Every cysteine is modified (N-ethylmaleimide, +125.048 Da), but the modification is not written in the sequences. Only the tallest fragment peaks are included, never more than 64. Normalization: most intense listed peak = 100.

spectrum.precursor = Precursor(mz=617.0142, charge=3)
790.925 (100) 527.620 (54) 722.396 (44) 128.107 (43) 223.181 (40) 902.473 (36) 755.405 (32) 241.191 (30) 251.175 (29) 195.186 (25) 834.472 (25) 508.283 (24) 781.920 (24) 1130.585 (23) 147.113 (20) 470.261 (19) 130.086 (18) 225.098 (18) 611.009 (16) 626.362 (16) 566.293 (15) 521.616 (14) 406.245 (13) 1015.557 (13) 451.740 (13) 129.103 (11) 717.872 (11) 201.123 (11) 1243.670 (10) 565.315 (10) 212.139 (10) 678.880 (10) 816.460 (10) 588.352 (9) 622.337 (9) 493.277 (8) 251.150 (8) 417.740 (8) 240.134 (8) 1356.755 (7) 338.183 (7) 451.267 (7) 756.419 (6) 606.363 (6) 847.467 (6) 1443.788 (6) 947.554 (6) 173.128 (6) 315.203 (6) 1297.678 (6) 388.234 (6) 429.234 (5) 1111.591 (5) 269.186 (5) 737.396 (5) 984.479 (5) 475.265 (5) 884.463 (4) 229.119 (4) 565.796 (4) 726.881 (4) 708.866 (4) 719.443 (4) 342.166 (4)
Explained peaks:
y1 +K 147.113
y4 +PPE 470.261
y5 +R 626.362
y6 +E 755.405
y7 +F 902.473
y7++ 451.740
y8 +L 1015.557
y8++ 508.283
y9 +D 1130.585
y9++ 565.796
y10 +I 1243.670
y10++ 622.337
y11 +L 1356.755
y11++ 678.880
y12 +S 1443.788
y12++ 722.396
y13++ +H 790.925
y13+++ 527.620
y14++ +L 847.467
y14+++ 565.315
b2 +(ac)-LL 269.186
b3 +H 406.245
b4 +S 493.277
b5 +L 606.363
b6 +I 719.443
b7 +D 834.472
b7++ 417.740
b8 +L 947.554
y1-H2O 129.103
y1-NH3 130.086
y6-H2O 737.396
y7-H2O 884.463
y13-H2O++ 781.920
b2-H2O 251.175
b3-H2O 388.234
b4-H2O 475.265
b5-H2O 588.352
b7-H2O 816.460
a1 128.107
a2 241.191
precursor-H2O+++ 611.009
internal SL-CO 173.128
internal SL 201.123
internal HS 225.098
internal ID 229.119
internal LH 251.150
internal LHS 338.183
internal SLID 429.234
internal LHSL 451.267
Top hit: (ac)-LLHSLIDLFERPPEK
Estimated probability: 0.75

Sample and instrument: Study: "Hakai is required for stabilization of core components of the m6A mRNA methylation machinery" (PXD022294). Source organism: Drosophila melanogaster. The sample: strain: S2R+; material: cells; genotype: control knockdown (lacZ dsRNA). Digestion of the proteins employed trypsin. Acquired on Q Exactive Plus with HCD.